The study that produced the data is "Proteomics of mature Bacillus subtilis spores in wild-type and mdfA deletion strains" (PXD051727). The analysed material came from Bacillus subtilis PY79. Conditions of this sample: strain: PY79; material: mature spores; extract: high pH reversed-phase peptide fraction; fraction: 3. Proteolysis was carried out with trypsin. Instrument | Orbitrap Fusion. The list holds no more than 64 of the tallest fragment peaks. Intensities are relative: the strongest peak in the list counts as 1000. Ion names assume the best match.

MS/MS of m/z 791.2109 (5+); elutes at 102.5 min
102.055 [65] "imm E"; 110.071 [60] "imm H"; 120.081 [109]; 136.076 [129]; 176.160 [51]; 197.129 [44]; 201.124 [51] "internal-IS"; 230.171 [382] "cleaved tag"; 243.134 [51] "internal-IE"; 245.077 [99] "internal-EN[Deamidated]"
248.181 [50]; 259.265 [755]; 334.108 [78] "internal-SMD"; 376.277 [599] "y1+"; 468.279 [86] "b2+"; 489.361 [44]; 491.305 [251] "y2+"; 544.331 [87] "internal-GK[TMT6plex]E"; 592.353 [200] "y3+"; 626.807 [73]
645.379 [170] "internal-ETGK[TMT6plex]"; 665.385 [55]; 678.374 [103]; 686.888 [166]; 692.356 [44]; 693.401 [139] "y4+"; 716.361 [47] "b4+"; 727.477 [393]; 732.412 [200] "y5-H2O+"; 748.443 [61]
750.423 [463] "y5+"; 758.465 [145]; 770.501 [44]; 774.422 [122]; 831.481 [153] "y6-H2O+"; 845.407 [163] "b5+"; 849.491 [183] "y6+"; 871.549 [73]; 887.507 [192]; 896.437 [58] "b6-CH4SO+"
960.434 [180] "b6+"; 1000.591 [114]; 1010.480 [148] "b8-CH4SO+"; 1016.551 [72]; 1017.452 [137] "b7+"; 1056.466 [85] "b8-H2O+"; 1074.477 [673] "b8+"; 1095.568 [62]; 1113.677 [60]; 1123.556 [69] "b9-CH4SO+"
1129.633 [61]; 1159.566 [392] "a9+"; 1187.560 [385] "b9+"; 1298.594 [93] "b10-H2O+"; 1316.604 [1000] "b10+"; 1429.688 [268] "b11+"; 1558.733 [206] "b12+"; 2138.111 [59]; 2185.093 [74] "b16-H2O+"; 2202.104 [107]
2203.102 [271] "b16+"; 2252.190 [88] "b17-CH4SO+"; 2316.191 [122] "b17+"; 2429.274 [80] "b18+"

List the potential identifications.
[TMT6plex]-THTM[Oxidation]EN[Deamidated]GGIELETGK[TMT6plex]ELIISMDEVVGTTDK[TMT6plex] (99%)

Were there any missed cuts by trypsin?
No cut occurred after K15, so the count is 1.

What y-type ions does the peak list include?
y1, y2, y3, y4, y5 and y6.

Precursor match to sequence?
Expected m/z 791.2135; deviation -3.3 ppm.

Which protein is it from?
Pyruvate kinase (pyk, P80885), residues 74 to 103.